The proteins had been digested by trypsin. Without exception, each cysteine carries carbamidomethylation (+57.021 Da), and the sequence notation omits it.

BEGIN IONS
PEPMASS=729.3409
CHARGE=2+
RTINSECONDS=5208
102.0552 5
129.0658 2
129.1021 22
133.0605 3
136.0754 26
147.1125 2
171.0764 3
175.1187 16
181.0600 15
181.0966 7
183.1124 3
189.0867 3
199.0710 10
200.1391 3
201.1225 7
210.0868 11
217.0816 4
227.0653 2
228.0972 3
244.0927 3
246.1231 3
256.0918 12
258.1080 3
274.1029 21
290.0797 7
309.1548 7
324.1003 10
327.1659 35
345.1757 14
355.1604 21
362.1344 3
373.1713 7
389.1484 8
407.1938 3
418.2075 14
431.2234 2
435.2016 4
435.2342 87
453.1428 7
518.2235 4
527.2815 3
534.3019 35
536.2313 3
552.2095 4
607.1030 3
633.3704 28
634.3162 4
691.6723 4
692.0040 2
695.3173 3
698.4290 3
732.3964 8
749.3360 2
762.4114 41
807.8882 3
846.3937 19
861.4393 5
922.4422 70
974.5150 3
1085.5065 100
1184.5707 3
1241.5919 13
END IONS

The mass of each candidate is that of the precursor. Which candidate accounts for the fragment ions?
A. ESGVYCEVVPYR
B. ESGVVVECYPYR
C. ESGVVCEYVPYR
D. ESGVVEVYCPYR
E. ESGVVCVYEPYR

A = ESGVYCEVVPYR. b and y ions matched in the spectrum: 13 for A, 8 for B, 9 for C, 8 for D and 8 for E.

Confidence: 99%
Peak labels:
102.0552: a1+
136.0754: Y immonium
175.1187: y1+
189.0867: a2+
199.0710: b2-H2O+
217.0816: b2+
256.0918: b3-H2O+
274.1029: b3+
290.0797: int(CE)
324.1003: int(YC)
345.1757: a4+
355.1604: b4-H2O+
373.1713: b4+
389.1484: int(CEV)
407.1938: int(SGVY)
418.2075: y3-NH3+
435.2342: y3+
453.1428: int(YCE)
518.2235: b5-H2O+
534.3019: y4+
536.2313: b5+
552.2095: int(VYCE)
633.3704: y5+
762.4114: y6+
922.4422: y7+
1085.5065: y8+
1184.5707: y9+
1241.5919: y10+